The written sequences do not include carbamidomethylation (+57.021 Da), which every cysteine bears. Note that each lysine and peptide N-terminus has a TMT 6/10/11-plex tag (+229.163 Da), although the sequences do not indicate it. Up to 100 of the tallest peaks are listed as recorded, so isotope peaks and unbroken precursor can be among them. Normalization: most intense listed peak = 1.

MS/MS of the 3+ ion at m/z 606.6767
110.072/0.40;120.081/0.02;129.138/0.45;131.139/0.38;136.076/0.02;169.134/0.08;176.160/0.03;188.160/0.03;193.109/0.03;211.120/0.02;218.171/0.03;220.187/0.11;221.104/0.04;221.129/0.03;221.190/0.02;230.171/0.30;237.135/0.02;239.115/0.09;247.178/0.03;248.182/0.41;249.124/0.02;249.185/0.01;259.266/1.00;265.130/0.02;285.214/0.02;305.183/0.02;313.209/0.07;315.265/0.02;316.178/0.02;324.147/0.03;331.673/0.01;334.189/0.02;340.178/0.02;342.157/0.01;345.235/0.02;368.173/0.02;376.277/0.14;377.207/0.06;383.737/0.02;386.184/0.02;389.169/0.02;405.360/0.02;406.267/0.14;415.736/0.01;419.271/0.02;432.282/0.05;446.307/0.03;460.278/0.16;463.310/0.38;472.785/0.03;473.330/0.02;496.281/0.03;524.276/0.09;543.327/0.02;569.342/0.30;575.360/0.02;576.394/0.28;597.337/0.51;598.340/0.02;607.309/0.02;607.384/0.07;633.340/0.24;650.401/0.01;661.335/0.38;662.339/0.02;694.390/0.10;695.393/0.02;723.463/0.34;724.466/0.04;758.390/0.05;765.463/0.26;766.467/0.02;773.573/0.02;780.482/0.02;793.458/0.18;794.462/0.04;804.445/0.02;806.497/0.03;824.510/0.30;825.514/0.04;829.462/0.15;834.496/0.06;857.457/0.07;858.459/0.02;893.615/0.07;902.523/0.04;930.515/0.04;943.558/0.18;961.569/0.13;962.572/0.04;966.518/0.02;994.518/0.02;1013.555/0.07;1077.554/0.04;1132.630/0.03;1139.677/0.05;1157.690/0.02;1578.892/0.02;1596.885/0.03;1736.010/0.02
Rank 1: M[Oxidation]FHPVHTFISK [99%]
Molecular formula: C80[13C]8H134N18[15N]2O19S; Mass error: +1.0 ppm; Intensity explained: 61%; Cleavages seen: 10 of 10; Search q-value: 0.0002; Residues whose order the peaks leave open: none
Peak identities: 376.277 is y1; 463.310 is y2; 576.394 is y3; 723.463 is y4; 824.510 is y5; 961.569 is y6; 1157.690 is y8; 377.207 is b1; 524.276 is b2; 661.335 is b3; 758.390 is b4; 857.457 is b5; 994.518 is b6; 806.497 is y5-H2O; 943.558 is y6-H2O; 1139.677 is y8-H2O; 460.278 is b2-CH4SO; 597.337 is b3-CH4SO; 694.390 is b4-CH4SO; 793.458 is b5-CH4SO; 930.515 is b6-CH4SO; 1077.554 is b7-H2O; 496.281 is a2; 633.340 is a3; 829.462 is a5; 966.518 is a6; 334.189 is int HPV; 368.173 is int HTF-H2O; 386.184 is int HTF; 695.393 is int PVHTFI; 110.072 is imm. H; 120.081 is imm. F; 230.171 is whole tag; 129.138 is reporter ion; 131.139 is reporter ion; 598.340 is b3-CH4SO 13C; 662.339 is b3 13C; 724.466 is y4 13C; 794.462 is b5-CH4SO 13C; 825.514 is y5 13C; 858.459 is b5 13C; 962.572 is y6 13C

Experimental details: Origin (species): Bacillus subtilis PY79. Experimental condition: strain: PY79; material: mature spores; extract: high pH reversed-phase peptide fraction; fraction: 8. Digestion enzyme: trypsin. The spectra were recorded on Orbitrap Fusion.